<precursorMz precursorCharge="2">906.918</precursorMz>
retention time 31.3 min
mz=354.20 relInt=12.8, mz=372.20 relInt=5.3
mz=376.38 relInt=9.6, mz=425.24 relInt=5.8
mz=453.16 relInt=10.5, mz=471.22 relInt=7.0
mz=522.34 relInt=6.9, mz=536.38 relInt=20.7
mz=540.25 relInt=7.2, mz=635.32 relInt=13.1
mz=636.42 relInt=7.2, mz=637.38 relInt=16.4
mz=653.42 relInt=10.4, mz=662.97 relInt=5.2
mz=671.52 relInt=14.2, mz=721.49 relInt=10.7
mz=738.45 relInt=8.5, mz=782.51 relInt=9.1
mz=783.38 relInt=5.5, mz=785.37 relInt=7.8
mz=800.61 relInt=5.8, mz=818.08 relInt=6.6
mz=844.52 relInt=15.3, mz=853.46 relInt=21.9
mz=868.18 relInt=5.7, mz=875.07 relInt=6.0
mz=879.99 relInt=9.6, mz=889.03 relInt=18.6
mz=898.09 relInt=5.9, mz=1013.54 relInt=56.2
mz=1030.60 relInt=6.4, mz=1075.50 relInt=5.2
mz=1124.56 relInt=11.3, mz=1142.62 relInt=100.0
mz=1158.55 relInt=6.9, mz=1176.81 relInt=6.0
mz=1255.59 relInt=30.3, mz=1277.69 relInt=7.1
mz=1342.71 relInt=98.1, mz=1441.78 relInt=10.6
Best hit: ENQVSIEC[+57.0215]DTTC[+57.0215]K[+229.1629] (confidence 99%)
Formula: C69[13C]4H122N19[15N]O29S2
Theoretical neutral mass: 1811.8233 Da
Backbone bonds with an ion: 11 of 12
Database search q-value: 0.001
Species: Homo sapiens
Precursor neutral mass: 1811.821 Da
Annotation:
m/z 1142.62: y7
m/z 1342.71: y9
m/z 1013.54: y6
m/z 1255.59: y8
m/z 853.46: y5
m/z 536.38: y2
m/z 637.38: y3
m/z 671.52: b6
m/z 354.20: b3-H2O
m/z 1124.56: y7-H2O
m/z 721.49: y4-NH3 or y10 2+
m/z 1441.78: y10
m/z 453.16: b4-H2O
m/z 653.42: b6-H2O
m/z 376.38: y1
m/z 782.51: b7-H2O
m/z 738.45: y4
m/z 785.37: y11 2+
m/z 540.25: b5-H2O
m/z 1277.69: b11
m/z 471.22: b4
m/z 1158.55: b10-H2O
m/z 898.09: precursor-H2O 2+
m/z 800.61: b7
m/z 372.20: b3
m/z 1075.50: b9
m/z 662.97: y9-H2O 2+

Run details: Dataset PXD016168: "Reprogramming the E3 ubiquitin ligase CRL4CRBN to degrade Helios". Sample source (organism): Homo sapiens. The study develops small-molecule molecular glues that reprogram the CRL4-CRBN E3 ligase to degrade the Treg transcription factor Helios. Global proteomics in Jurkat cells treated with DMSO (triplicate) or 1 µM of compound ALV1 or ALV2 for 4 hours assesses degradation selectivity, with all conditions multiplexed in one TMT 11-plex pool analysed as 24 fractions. Sample conditions: run type: fraction series; strain: Jurkat; material: cells; health: T-cell acute lymphoblastic leukemia cell line; time: 4 hours; tmt channels: vehicle (DMSO) x3, ALV1 1 µM, ALV2 1 µM; fraction: 21. For digestion, trypsin was used. Instrument: Orbitrap Fusion Lumos; fragmentation: CID. The fragment scans are low resolution (about ±0.5 m/z).